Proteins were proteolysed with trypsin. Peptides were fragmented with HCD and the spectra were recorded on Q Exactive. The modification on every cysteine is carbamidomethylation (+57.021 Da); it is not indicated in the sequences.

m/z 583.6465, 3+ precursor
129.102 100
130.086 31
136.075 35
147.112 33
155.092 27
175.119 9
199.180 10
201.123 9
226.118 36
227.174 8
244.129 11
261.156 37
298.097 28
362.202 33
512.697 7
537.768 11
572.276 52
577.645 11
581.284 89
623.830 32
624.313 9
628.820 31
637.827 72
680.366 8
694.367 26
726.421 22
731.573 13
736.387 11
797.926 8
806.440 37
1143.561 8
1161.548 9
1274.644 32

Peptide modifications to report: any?
The answer is no.

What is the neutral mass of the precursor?
Take the m/z, subtract 1.00728, multiply what remains by 3, and you get 1747.918 Da.

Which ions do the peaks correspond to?
y1 at 147.112, y2 at 261.156, y3 at 362.202, y13²⁺ at 726.421, y14²⁺ at 806.440, b2 at 298.097, b9²⁺ at 537.768, b10²⁺ at 581.284, b11 at 1274.644, b11²⁺ at 637.827, b12²⁺ at 694.367, y1-H2O at 129.102, y1-NH3 at 130.086, y2-NH3 at 244.129, y14-NH3²⁺ at 797.926, b10-H2O²⁺ at 572.276, b11-H2O²⁺ at 628.820, prec-H2O³⁺ at 577.645, int. LI-CO at 199.180, int. SL at 201.123, int. LI at 227.174

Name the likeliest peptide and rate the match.
1. HCGLRVFGFSLITNK: 0.99

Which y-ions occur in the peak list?
y1, y2, y3, y13 and y14.

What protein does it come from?
Purine nucleoside phosphorylase (Pnp, P23492), residues 230 to 244.

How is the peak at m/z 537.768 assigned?
m/z 537.768: b9²⁺, the first 9 residues (HCGLRVFGF), charge 2+.